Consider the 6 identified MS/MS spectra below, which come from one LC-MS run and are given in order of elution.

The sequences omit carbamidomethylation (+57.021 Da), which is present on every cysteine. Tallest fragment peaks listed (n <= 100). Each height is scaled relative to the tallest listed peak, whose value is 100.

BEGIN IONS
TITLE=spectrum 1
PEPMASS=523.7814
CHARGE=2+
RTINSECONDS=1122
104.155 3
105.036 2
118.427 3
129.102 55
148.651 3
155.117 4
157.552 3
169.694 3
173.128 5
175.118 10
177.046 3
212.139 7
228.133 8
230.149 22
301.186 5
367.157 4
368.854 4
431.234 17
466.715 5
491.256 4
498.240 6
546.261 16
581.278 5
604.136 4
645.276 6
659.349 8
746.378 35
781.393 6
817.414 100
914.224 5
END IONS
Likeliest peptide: TKASIDAANR
P(correct): 0.99
Chemical formula: C42H75N15O16
Theoretical neutral mass: 1045.5516 Da
Share of listed intensity explained: 61%
Bonds covered: 6 of 9
Order taken from the database: T1-K2, A7-N9
Explained peaks:
175.118: y1
431.234: y4
546.261: y5
659.349: y6
746.378: y7
817.414: y8
230.149: b2
301.186: b3
212.139: b2-H2O

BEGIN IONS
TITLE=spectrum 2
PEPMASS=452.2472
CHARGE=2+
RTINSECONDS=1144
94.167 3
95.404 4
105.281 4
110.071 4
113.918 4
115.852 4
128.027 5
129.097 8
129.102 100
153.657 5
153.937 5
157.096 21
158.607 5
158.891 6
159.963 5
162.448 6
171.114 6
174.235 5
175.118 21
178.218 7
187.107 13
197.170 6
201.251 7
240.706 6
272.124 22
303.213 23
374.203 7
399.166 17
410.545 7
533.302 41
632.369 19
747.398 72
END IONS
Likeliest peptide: GVDVTEKR
P(correct): 0.99
Chemical formula: C37H66N12O14
Theoretical neutral mass: 902.4821 Da
Share of listed intensity explained: 70%
Bonds covered: 5 of 7
Order taken from the database: G1-V2, T5-E6
Explained peaks:
175.118: y1
303.213: y2
533.302: y4
632.369: y5
747.398: y6
374.203: y6 2+
157.096: b2
272.124: b3
129.102: a2

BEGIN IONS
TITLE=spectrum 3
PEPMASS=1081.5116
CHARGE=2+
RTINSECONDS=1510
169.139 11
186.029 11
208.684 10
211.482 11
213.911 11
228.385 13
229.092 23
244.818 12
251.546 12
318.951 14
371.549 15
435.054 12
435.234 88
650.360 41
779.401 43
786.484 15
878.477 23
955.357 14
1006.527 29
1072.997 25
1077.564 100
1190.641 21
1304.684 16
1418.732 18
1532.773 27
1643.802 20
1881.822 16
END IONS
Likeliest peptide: NNSGEQNNNIAQVESKPYR
P(correct): 0.99
Chemical formula: C88H140N30O34
Theoretical neutral mass: 2161.0148 Da
Share of listed intensity explained: 73%
Bonds covered: 11 of 18
Order taken from the database: S3-Q6, S15-K16, P17-R19
Explained peaks:
435.234: y3
650.360: y5
779.401: y6
878.477: y7
1006.527: y8
1077.564: y9
1190.641: y10
1304.684: y11
1418.732: y12
1532.773: y13
229.092: b2
1643.802: y14-NH3
1072.997: parent-NH3 2+

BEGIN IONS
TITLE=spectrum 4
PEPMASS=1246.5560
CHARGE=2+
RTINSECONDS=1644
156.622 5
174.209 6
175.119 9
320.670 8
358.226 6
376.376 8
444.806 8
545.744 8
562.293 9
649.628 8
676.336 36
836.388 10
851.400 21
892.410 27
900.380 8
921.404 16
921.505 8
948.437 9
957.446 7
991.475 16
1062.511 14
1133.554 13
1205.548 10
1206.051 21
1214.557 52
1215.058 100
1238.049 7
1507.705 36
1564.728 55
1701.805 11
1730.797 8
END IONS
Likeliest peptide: AITDDQM[+15.9949]HGPYNAAVTDNTTNAR
P(correct): 0.90
Chemical formula: C101H158N32O40S
Theoretical neutral mass: 2491.1034 Da
Share of listed intensity explained: 77%
Bonds covered: 10 of 22
Order taken from the database: A1-M7, P10-N12, T16-D17, T19-A22
Explained peaks:
175.119: y1
562.293: y5
676.336: y6
892.410: y8
991.475: y9
1062.511: y10
1133.554: y11
1507.705: y14
1564.728: y15
1701.805: y16
851.400: y16 2+
921.404: b9-CH4SO
900.380: b17-NH3 2+
1214.557: parent-CH4SO 2+
1238.049: parent-NH3 2+
1215.058: parent-CH4SO 2+ iso1

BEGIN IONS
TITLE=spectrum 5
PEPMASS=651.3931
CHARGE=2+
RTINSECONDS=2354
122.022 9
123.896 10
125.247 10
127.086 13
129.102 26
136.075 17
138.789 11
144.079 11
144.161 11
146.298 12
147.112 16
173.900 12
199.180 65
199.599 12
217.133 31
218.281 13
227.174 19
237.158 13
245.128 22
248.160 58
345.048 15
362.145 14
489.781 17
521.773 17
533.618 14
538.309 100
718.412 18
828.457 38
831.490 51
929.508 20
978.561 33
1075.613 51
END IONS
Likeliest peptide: LIPFLNKLDTK
P(correct): 0.99
Chemical formula: C62H104N14O16
Theoretical neutral mass: 1300.7755 Da
Share of listed intensity explained: 65%
Bonds covered: 6 of 10
Order taken from the database: N6-D9
Explained peaks:
147.112: y1
248.160: y2
718.412: y6
831.490: y7
978.561: y8
489.781: y8 2+
1075.613: y9
538.309: y9 2+
227.174: b2
129.102: y1-H2O
199.180: a2
217.133: internal PF-CO
245.128: internal PF

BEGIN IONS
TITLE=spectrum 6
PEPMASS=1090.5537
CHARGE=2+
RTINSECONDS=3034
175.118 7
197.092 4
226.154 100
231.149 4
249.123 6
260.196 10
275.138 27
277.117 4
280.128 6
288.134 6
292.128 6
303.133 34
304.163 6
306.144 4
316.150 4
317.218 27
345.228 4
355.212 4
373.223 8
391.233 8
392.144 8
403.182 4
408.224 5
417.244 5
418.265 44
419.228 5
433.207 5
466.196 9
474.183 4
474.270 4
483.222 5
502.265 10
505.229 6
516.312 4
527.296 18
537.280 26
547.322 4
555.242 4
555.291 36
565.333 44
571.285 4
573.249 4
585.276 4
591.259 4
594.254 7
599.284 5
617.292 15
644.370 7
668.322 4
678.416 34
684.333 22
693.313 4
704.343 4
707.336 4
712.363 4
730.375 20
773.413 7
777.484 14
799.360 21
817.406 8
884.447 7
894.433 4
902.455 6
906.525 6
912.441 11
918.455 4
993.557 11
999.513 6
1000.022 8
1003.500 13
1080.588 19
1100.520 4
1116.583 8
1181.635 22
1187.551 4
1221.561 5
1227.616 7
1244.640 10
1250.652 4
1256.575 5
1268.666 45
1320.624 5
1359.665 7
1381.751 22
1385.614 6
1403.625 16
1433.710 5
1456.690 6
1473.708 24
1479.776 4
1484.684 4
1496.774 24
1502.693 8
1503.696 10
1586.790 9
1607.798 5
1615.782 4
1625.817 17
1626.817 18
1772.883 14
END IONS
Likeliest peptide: [-17.0265]-QAPKFEDLSTSSEVLFTGIK
P(correct): 0.99
Chemical formula: C99H154N22O33
Theoretical neutral mass: 2179.1049 Da
Share of listed intensity explained: 72%
Bonds covered: 17 of 19
Order taken from the database: Q1-A2, I19-K20
Explained peaks:
260.196: y2
317.218: y3
418.265: y4
565.333: y5
678.416: y6
777.484: y7
906.525: y8
993.557: y9
1080.588: y10
1181.635: y11
1268.666: y12
1381.751: y13
1496.774: y14
1625.817: y15
1772.883: y16
999.513: y18 2+
280.128: b3
408.224: b4
555.291: b5
684.333: b6
799.360: b7
912.441: b8
1100.520: b10
1187.551: b11
1403.625: b13
1502.693: b14
1615.782: b15
547.322: y5-H2O
1250.652: y12-H2O
1607.798: y15-H2O
537.280: b5-H2O
894.433: b8-H2O
585.276: b11-H2O 2+
1256.575: b12-H2O
1385.614: b13-H2O
693.313: b13-H2O 2+
1484.684: b14-H2O
527.296: a5
884.447: a8
226.154: internal PK
249.123: internal FT
277.117: internal FE
288.134: internal FTG-H2O
306.144: internal FTG
316.150: internal DLS
373.223: internal PKF
392.144: internal FED
403.182: internal SSEV
419.228: internal LFTG
502.265: internal PKFE
505.229: internal FEDL
617.292: internal PKFED
730.375: internal PKFEDL
1000.022: y18 2+ iso1
1503.696: b14 iso1
1626.817: y15 iso1

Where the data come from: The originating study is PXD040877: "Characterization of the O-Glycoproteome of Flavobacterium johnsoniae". Source organism: Flavobacterium johnsoniae UW101. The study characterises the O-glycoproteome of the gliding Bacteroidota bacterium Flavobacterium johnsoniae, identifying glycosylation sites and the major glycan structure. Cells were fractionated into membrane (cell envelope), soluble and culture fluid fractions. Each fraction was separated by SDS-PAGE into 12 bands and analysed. Sample conditions: strain: UW101; extract: SDS-PAGE gel bands, trypsin digest. The enzyme used for digestion was trypsin. The spectra were recorded on Orbitrap Fusion Lumos.